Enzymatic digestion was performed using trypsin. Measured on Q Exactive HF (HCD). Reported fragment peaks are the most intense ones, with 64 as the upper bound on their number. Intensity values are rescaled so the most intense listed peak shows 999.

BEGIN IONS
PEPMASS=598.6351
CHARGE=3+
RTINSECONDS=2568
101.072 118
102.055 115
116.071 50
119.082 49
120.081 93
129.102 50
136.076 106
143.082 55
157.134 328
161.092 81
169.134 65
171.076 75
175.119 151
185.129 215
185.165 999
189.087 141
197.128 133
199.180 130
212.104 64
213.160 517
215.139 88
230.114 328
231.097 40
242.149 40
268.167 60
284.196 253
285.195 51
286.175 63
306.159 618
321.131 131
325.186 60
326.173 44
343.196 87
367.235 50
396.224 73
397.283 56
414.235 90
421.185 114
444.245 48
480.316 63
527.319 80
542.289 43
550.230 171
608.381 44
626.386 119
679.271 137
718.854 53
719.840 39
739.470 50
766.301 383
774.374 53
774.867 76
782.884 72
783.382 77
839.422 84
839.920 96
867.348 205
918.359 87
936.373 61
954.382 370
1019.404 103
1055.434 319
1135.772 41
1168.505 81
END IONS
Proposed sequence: VIAITQLTSTSEEDMR (firm, 99%)
PTMs: none; Chemical formula: C74H128N20O29S; Error: -2.3 ppm; Explained intensity: 78%; Bond coverage: 13 of 15; Measured neutral mass: 1792.883 Da; Order not shown by the fragments: V1-I2, T5-Q6
What each peak is: {"101.072": "Q immonium", "102.055": "E immonium", "157.134": "internal-IA-28", "161.092": "internal-TS-28", "171.076": "internal-TS-18", "175.119": "y1", "185.129": "internal-IA", "185.165": "a2", "189.087": "internal-TS", "197.128": "internal-IT-18", "212.104": "internal-TQ-18", "213.160": "b2", "215.139": "internal-IT", "230.114": "internal-TQ", "242.149": "internal-QL", "268.167": "internal-AIT-18", "284.196": "b3", "286.175": "internal-AIT", "306.159": "y2", "325.186": "internal-ITQ-18", "343.196": "internal-ITQ", "397.283": "b4", "414.235": "internal-AITQ", "421.185": "y3", "444.245": "internal-TQLT", "480.316": "b5-18", "550.230": "y4", "608.381": "b6-18", "626.386": "b6", "679.271": "y5", "739.470": "b7", "766.301": "y6", "867.348": "y7", "936.373": "y8-18", "954.382": "y8", "1055.434": "y9", "1168.505": "y10"}